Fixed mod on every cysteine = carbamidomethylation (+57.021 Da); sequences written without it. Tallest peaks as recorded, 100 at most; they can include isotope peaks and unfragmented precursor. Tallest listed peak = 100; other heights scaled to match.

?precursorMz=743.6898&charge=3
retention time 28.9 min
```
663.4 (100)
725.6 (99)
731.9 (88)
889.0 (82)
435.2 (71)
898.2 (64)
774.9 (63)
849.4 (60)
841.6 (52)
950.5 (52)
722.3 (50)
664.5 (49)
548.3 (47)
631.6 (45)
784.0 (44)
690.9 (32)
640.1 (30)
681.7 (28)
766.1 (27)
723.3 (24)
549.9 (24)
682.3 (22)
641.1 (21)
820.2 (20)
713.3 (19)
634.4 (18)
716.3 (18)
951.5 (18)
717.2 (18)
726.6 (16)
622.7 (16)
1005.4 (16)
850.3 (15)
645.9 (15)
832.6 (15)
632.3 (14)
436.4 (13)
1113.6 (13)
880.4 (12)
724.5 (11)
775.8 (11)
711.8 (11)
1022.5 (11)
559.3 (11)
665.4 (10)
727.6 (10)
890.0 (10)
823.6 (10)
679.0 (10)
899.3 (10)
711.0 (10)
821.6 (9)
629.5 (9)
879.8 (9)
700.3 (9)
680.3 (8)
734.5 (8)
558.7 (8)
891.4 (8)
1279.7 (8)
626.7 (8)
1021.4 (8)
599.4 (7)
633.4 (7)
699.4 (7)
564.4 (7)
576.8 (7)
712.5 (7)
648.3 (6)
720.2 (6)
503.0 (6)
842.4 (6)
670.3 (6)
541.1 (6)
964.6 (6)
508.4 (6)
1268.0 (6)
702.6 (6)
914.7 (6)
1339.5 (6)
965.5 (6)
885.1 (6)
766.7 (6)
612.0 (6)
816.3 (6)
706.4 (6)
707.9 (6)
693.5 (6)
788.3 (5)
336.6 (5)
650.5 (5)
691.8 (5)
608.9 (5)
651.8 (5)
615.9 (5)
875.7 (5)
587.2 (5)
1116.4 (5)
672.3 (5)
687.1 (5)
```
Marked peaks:
663.4: y5+
889.0: b15-H2O++
435.2: y3+
898.2: b15++
774.9: b13-H2O++
849.4: y7+
841.6: b14++
950.5: y8+
664.5: y5+ 13C
548.3: y4+
784.0: b13++
690.9: b11++
640.1: b10++
549.9: b9-H2O++
682.3: b11-NH3++ or b11-H2O++
951.5: y8+ 13C
850.3: y7+ 13C
436.4: y3+ 13C
1113.6: y9+
734.5: b12++
558.7: b9++
Ranking: {"LYHTDEQQTYTSVDLPYR": 0.99}
Monoisotopic mass: 2228.0386 Da | Mass error: +4.0 ppm | Cleavages seen: 7 of 17 | Protein match: Acid phosphatase, putative (Tb10.6k15.3720, Q38AR1) | Organism: Trypanosoma brucei | Neutral mass: 2228.048 Da | Residues whose order the peaks leave open: L1-T9, P16-R18

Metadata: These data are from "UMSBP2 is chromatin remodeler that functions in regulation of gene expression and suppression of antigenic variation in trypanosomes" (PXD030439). The sample was obtained from Trypanosoma brucei. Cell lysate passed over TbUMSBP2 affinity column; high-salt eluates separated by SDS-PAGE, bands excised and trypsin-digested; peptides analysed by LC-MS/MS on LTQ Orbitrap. The digest was prepared with trypsin. The mass spectrometer used was LTQ Orbitrap, with CID as the fragmentation method. Fragments were measured at unit resolution, so match them within 0.5 m/z.